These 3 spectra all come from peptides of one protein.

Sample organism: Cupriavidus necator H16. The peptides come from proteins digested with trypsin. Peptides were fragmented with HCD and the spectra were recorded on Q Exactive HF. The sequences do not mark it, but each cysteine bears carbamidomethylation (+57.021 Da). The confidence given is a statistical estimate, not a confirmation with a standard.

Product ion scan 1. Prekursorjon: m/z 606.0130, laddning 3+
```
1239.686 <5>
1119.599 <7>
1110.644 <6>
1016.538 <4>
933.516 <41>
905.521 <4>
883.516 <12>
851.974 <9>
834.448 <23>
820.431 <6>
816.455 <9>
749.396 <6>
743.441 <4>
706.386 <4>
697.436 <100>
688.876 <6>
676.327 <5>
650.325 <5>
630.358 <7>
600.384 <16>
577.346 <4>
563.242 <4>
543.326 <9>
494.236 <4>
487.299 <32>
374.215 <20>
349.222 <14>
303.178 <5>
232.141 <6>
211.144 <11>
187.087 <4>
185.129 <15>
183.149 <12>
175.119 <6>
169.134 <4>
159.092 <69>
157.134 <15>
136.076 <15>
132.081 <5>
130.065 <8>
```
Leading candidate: IAAALHEQVWPLLAAGR (very high, 99%)
Peak labels: [(157.134, "a2"), (159.092, "imm W"), (175.119, "y1"), (183.149, "int. PL-CO"), (185.129, "b2"), (211.144, "int. PL"), (232.141, "y2"), (303.178, "y3"), (349.222, "y7²⁺"), (374.215, "y4"), (487.299, "y5"), (494.236, "int. HEQV"), (577.346, "b6"), (600.384, "y6"), (688.876, "y12²⁺"), (697.436, "y7"), (706.386, "b7"), (816.455, "y15²⁺"), (834.448, "b8"), (851.974, "y16²⁺"), (883.516, "y8"), (905.521, "a9"), (933.516, "b9"), (1110.644, "y10"), (1119.599, "b10"), (1239.686, "y11")]

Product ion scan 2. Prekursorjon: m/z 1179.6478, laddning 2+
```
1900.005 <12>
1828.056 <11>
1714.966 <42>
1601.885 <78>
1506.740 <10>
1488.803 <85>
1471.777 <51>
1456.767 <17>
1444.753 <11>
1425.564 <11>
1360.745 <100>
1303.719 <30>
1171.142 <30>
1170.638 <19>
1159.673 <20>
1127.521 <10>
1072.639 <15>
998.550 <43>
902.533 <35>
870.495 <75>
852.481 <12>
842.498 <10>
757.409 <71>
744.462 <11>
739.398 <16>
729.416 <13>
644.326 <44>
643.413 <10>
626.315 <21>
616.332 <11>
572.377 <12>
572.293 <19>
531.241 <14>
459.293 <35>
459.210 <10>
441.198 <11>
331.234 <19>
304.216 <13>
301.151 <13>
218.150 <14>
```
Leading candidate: GKDETLLIQGGSSGIGTTAIQIAK (very high, 99%)
Peak labels: [(218.150, "y2"), (301.151, "b3"), (331.234, "y3"), (459.210, "int. DETL"), (459.293, "y4"), (531.241, "b5"), (572.377, "y5"), (616.332, "a6"), (626.315, "b6-H2O"), (643.413, "y6"), (644.326, "b6"), (729.416, "a7"), (739.398, "b7-H2O"), (744.462, "y7"), (757.409, "b7"), (842.498, "a8"), (852.481, "b8-H2O"), (870.495, "b8"), (902.533, "y9"), (998.550, "b9"), (1072.639, "y11"), (1159.673, "y12"), (1170.638, "parent-H2O²⁺"), (1171.142, "parent-NH3²⁺"), (1303.719, "y14"), (1360.745, "y15"), (1456.767, "b15"), (1471.777, "y16-NH3"), (1488.803, "y16"), (1601.885, "y17"), (1714.966, "y18"), (1828.056, "y19"), (1900.005, "b20")]

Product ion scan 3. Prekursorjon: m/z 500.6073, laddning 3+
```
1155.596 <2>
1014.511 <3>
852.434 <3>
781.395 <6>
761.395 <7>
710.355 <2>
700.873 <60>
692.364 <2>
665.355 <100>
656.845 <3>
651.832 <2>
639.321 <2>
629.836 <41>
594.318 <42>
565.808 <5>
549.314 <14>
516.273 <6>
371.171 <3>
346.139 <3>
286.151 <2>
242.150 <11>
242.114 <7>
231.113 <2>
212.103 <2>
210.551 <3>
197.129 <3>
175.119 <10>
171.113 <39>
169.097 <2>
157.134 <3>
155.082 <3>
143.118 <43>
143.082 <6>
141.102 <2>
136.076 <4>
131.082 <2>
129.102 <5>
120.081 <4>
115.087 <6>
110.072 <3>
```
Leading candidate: VAAAGVNRPDVFQR (very high, 99%)
Peak labels: [(115.087, "int. AA-CO"), (120.081, "imm F"), (143.082, "int. AA"), (143.118, "a2"), (171.113, "b2"), (175.119, "y1"), (242.150, "b3"), (286.151, "y2-NH3"), (516.273, "y8²⁺"), (549.314, "y4"), (565.808, "y9²⁺"), (594.318, "y10²⁺"), (629.836, "y11²⁺"), (656.845, "y12-NH3²⁺"), (665.355, "y12²⁺"), (692.364, "y13-NH3²⁺"), (700.873, "y13²⁺"), (761.395, "y6"), (1014.511, "y8-NH3")]

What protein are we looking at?
NAD(P)H-quinone oxidoreductase (H16_A1046, Q0KCT3).

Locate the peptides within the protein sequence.
VAAAGVNRPDVFQR (34-47), GKDETLLIQGGSSGIGTTAIQIAK (147-170), IAAALHEQVWPLLAAGR (284-300).

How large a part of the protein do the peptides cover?
They cover 55 of 334 residues (16%).